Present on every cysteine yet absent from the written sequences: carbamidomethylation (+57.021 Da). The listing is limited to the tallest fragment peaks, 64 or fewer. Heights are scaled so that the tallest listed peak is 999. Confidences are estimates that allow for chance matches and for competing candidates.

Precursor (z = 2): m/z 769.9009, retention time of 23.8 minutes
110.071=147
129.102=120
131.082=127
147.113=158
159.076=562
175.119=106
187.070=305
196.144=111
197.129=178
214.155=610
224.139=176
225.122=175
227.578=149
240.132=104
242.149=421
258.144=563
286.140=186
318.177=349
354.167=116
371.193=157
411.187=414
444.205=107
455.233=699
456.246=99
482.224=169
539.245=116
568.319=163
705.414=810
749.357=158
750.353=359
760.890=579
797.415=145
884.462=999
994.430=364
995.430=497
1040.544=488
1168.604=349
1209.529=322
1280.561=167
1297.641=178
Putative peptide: QLEGAGVSSAAIHGNK (prob. 99%)
Chemical formula: C64H107N21O23
Error: +1.5 ppm
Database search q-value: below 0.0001
Protein: DEAD-box ATP-dependent RNA helicase RhpA (MXAN_4081, Q1D514)
Protein positions: 263-278
Organism: Myxococcus xanthus
Neutral mass: 1537.787 Da
Residues the ladder does not order: Q1-L2, G4-A5, G6-V7, S9-A11, G14-N15
Explained peaks:
110.071 → H immonium
129.102 → y1-H2O
131.082 → int. SA-CO
147.113 → y1
159.076 → int. SA
187.070 → int. EG
214.155 → a2
224.139 → b2-H2O
225.122 → b2-NH3
242.149 → b2
318.177 → y3
354.167 → b3-NH3
371.193 → b3
411.187 → b4-NH3
455.233 → y4
482.224 → b5-NH3
539.245 → b6-NH3
568.319 → y5
760.890 → precursor-H2O++
797.415 → y8
884.462 → y9
1040.544 → y11
1168.604 → y13
1297.641 → y14

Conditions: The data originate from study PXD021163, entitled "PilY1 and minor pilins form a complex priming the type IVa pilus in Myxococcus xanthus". The sample originates from Myxococcus xanthus DK 1622. Experimental condition: strain: DK1622 derivative. Protein digestion was performed with trypsin. The instrument was Q Exactive.